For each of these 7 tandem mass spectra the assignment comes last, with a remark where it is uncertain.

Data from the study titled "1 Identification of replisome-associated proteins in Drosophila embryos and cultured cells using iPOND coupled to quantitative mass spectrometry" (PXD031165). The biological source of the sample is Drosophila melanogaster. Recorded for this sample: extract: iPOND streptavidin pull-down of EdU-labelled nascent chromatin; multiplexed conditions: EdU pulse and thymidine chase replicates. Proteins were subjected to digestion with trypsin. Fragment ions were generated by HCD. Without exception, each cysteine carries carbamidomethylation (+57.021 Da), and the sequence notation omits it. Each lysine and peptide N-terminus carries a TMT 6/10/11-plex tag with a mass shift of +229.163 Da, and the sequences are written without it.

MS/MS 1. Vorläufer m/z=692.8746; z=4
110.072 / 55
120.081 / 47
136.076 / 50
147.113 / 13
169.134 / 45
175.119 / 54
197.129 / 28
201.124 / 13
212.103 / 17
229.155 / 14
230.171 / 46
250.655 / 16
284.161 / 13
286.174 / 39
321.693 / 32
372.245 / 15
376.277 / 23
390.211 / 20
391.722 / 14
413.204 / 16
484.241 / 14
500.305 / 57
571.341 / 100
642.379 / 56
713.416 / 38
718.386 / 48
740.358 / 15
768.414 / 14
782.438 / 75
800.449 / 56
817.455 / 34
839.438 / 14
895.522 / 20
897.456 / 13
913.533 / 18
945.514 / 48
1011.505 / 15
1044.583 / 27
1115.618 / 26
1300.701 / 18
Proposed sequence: AAQAAASLPVSEAAN(+0.98)AAVQVNTLSQR [likely]; else AAQAAASLPVSEAANAAVQVNTLSQR picked at isotope +1 [unlikely]
Taxon: Drosophila melanogaster
Assignments under the best match: b4+ (571.341), b7-H2O+ (782.438), b3+ (500.305), b5+ (642.379), b7+ (800.449), y1+ (175.119), y6+ (718.386), y8+ (945.514), intact tag (230.171), internal PV-CO (169.134), b6+ (713.416), y7+ (817.455), internal PV (197.129), y9+ (1044.583), y10+ (1115.618), b8-H2O+ (895.522), y3+ (390.211), b8+ (913.533), internal PVSE (413.204), b2+ (372.245), internal PVSEA (484.241), internal PVS (284.161), internal SL (201.124)

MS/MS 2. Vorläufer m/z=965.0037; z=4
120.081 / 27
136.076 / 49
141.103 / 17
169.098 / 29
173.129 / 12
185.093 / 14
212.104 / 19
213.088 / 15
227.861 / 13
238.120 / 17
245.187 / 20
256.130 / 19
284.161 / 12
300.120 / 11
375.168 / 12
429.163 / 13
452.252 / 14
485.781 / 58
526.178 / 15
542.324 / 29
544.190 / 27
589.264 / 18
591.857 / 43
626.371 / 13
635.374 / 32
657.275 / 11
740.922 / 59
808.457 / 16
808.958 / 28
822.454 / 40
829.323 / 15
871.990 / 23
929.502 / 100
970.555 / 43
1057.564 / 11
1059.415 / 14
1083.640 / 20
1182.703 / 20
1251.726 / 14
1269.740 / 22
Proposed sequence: RELAGVDLVSPNYVDPASITLPSDEDLGDTEIII picked at isotope +1 [probable]
Taxon: Drosophila melanogaster
Assignments: b15++ (929.502), b12++ (740.922), b7++ (485.781), imm Y (136.076), b7+ (970.555), b9++ (591.857), b13++ (822.454), b10++ (635.374), b8++ (542.324), internal PA (169.098), internal PSDED (544.190), b14++ (871.990), b10+ (1269.740), b9+ (1182.703), b8+ (1083.640), y2+ (245.187), internal PN (212.104), internal PAS (256.130), internal PNYVD (589.264), internal PAS-H2O (238.120), internal PA-CO (141.103), internal DP (213.088), b10-H2O+ (1251.726), internal SP (185.093), b10-H2O++ (626.371), internal PSDE (429.163), internal PNY (375.168), internal VSP (284.161), internal PSDEDL (657.275), internal PSD (300.120)

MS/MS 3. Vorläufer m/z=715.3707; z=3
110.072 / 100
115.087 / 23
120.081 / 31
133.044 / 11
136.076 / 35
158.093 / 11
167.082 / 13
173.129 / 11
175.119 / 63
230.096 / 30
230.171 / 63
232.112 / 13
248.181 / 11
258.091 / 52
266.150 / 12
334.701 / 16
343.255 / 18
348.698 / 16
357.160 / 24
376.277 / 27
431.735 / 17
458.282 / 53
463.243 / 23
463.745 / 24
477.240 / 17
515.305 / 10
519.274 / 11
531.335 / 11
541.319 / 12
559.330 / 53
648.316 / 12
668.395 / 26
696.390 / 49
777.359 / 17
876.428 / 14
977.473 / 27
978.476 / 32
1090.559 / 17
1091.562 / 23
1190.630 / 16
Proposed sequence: LDTHPCVITVEEMAAAR picked at isotope +2 [confident]
Taxon: Drosophila melanogaster
Assignments: imm H (110.072), y1+ (175.119), intact tag (230.171), b3+ (559.330), b2+ (458.282), internal PC (258.091), b4+ (696.390), y9+ iso1 (978.476), internal PC-CO (230.096), y9+ (977.473), a4+ (668.395), internal PCV (357.160), y10+ iso1 (1091.562), b1+ (343.255), b6++ (477.240), y7+ (777.359), y10+ (1090.559), b4++ (348.698), y8+ (876.428), y6+ (648.316), b3-H2O+ (541.319), y5+ (519.274), a3+ (531.335), imm C(cam) (133.044), y1-NH3+ (158.093)

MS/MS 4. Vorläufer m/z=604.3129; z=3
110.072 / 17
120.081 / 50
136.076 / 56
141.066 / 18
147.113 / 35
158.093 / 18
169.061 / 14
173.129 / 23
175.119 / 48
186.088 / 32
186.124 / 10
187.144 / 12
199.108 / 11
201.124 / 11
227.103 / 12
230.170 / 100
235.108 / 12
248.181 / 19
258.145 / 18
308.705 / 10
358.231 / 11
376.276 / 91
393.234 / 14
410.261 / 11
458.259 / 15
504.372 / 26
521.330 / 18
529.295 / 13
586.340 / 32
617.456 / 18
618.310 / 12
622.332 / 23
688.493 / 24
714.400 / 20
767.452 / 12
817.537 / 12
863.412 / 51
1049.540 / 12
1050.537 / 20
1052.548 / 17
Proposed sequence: no peptide assigned

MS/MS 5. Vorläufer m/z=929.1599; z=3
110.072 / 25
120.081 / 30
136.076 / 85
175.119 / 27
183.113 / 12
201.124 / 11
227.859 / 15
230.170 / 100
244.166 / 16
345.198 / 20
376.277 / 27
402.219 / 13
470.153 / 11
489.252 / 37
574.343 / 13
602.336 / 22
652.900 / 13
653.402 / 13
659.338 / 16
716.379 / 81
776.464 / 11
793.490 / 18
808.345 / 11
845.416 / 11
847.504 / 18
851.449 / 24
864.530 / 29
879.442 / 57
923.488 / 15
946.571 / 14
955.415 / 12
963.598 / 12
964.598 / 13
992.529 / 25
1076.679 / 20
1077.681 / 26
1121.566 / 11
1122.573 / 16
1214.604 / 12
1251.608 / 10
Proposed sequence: DGSLNYIEENDEVLVAGFGRK picked at isotope +2 [confident]
Taxon: Drosophila melanogaster
Assignments: intact tag (230.170), imm Y (136.076), b5+ (716.379), b6+ (879.442), b3+ (489.252), imm F (120.081), y6+ (864.530), y1+ (376.277), y8+ iso1 (1077.681), b7+ (992.529), a6+ (851.449), b4+ (602.336), b1+ (345.198), y8+ (1076.679), y5+ (793.490), y6-NH3+ (847.504), b8+ iso1 (1122.573), y7-NH3+ (946.571), y7+ iso1 (964.598), y10++ iso1 (653.402), b2+ (402.219), a4+ (574.343), y10++ (652.900), y7+ (963.598), internal SL-H2O (183.113), y5-NH3+ (776.464), internal SL (201.124), b8+ (1121.566)

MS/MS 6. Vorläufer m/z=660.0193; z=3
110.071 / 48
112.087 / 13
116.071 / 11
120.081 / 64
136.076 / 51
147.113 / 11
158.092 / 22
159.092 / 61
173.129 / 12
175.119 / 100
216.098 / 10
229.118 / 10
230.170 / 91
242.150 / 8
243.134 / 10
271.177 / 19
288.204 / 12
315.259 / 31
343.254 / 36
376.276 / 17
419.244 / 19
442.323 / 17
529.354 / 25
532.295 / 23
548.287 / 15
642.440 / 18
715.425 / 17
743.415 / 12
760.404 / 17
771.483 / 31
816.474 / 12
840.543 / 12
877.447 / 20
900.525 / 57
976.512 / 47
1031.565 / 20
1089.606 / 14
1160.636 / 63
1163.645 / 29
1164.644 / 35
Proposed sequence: STNLDTNWTWLQLR picked at isotope +1 [confident]
Taxon: Drosophila melanogaster
Assignments: y1+ (175.119), intact tag (230.170), imm W (159.092), b3+ (532.295), y1-NH3+ (158.092), y2-NH3+ (271.177), b5+ (760.404), y5+ (715.425), imm R-NH3 (112.087), y6+ (816.474), y2+ (288.204)

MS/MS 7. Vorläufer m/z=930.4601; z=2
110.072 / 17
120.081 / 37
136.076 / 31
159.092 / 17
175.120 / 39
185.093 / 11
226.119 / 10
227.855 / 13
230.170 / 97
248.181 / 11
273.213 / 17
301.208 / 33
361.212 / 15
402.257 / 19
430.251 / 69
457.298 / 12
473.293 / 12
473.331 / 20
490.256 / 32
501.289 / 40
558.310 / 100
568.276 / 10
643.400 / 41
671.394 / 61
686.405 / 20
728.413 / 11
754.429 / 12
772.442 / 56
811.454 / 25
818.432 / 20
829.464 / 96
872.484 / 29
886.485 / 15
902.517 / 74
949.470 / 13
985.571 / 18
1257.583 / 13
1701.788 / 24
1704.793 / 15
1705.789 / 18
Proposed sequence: MELTNMLTEMNFR picked at isotope +1 [likely]
Assignments: intact tag (230.170), y1+ (175.120), imm F (120.081), b2+ (490.256), b5+ (818.432), b1+ (361.212), b6+ (949.470)